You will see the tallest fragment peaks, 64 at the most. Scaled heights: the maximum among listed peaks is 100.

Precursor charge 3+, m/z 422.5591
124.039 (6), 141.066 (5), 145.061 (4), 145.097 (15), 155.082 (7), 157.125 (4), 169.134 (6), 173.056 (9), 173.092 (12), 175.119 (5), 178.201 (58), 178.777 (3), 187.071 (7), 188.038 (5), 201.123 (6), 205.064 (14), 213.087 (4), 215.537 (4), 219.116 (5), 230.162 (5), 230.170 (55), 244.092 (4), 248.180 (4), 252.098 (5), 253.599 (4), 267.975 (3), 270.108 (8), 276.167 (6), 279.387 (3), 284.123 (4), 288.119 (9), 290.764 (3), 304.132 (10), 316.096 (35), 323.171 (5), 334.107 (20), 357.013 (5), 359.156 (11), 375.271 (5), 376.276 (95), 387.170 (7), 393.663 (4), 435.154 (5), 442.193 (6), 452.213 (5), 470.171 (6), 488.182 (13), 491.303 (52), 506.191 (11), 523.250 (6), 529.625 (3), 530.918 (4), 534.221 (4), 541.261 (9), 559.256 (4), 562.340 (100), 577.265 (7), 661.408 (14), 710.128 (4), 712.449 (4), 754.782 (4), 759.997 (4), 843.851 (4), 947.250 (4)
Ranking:
1) ATEGM[Oxidation]VVADK[TMT6plex]	0.99
PTMs: oxidation on M5 and a TMT 6/10/11-plex tag on K10
Calculated monoisotopic mass: 1264.6536 Da
Precursor mass error: +1.5 ppm
Bond coverage: 7 of 9
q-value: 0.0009
From protein: Proteasome subunit beta type-7 (Psmb7, P70195)
Species: Mus musculus
Measured neutral mass: 1264.655 Da
Peak assignments:
124.039 6 ?
141.066 5 ?
145.061 4 ?
145.097 15 a2
155.082 7 b2-H2O
157.125 4 ?
169.134 6 ?
173.056 9 ?
173.092 12 b2
175.119 5 ?
178.201 58 ?
178.777 3 ?
187.071 7 int EG
188.038 5 ?
201.123 6 ?
205.064 14 int GM[Oxidation]
213.087 4 ?
215.537 4 ?
219.116 5 ?
230.162 5 ?
230.170 55 tag ion
244.092 4 ?
248.180 4 ?
252.098 5 ?
253.599 4 ?
267.975 3 ?
270.108 8 int TEG-H2O
276.167 6 ?
279.387 3 ?
284.123 4 b3-H2O
288.119 9 int TEG
290.764 3 ?
304.132 10 int GM[Oxidation]V
316.096 35 int EGM[Oxidation]-H2O
323.171 5 ?
334.107 20 int EGM[Oxidation]
357.013 5 ?
359.156 11 b4
375.271 5 ?
376.276 95 y1
387.170 7 ?
393.663 4 ?
435.154 5 int TEGM[Oxidation]
442.193 6 b5-CH4SO
452.213 5 ?
470.171 6 ?
488.182 13 b5-H2O
491.303 52 y2
506.191 11 b5
523.250 6 ?
529.625 3 ?
530.918 4 ?
534.221 4 ?
541.261 9 b6-CH4SO
559.256 4 ?
562.340 100 y3
577.265 7 ?
661.408 14 y4
710.128 4 ?
712.449 4 ?
754.782 4 ?
759.997 4 ?
843.851 4 ?
947.250 4 ?

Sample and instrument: The analysed material came from Mus musculus. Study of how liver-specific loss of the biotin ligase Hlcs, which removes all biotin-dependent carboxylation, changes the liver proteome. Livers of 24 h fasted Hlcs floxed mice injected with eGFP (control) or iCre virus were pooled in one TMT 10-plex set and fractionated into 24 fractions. Sample conditions: run type: fraction series; material: liver; genotype: Hlcs floxed; time: 24 h fasted; tmt mix: eGFP-injected control and iCre-injected Hlcs liver knockout; fraction: 16. The peptides come from proteins digested with trypsin. Spectra were recorded on Orbitrap Fusion Lumos using HCD fragmentation.